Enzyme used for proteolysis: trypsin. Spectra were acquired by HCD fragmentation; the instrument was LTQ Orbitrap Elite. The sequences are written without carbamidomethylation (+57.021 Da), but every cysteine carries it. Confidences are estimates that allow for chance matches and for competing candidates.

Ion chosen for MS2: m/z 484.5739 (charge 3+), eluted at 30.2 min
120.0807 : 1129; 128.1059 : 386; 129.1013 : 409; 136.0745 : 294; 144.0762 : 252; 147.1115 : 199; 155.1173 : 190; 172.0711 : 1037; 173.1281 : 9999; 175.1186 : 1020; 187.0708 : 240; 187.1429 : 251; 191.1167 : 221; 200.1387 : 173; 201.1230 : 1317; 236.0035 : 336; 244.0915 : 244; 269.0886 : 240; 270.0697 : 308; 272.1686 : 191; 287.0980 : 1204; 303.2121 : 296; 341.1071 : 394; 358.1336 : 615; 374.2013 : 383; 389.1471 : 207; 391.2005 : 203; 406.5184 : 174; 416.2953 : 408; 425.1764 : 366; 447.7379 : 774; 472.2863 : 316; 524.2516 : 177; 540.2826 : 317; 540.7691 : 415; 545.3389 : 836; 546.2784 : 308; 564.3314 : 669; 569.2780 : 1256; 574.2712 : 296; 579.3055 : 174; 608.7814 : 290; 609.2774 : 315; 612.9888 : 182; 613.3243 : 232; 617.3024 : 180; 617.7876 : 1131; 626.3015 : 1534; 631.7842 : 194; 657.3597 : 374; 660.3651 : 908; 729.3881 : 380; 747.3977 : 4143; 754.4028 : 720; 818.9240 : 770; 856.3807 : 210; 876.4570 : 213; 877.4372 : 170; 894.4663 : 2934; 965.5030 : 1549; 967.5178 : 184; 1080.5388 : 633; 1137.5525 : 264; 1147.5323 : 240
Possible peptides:
#1 SINGDAFSDEIKR, secure, 99%
Intensity explained: 77%
Bonds covered: 11 of 12
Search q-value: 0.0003
Neutral mass: 1450.700 Da
Residues the ladder does not order: S1-I2
Explained peaks: 120.0807 is imm. F, 144.0762 is int. NG-CO, 172.0711 is int. NG, 173.1281 is a2, 175.1186 is y1, 187.0708 is int. DA, 200.1387 is y3-NH3++, 201.1230 is b2, 244.0915 is int. GDA, 287.0980 is int. NGD, 303.2121 is y2, 358.1336 is int. NGDA, 374.2013 is y6++, 416.2953 is y3, 447.7379 is y7++, 540.7691 is y9++, 545.3389 is y4, 569.2780 is y10++, 617.7876 is y11-NH3++, 626.3015 is y11++, 660.3651 is y5, 729.3881 is y6-H2O, 747.3977 is y6, 876.4570 is y7-H2O, 877.4372 is y7-NH3, 894.4663 is y7, 965.5030 is y8, 1080.5388 is y9, 1137.5525 is y10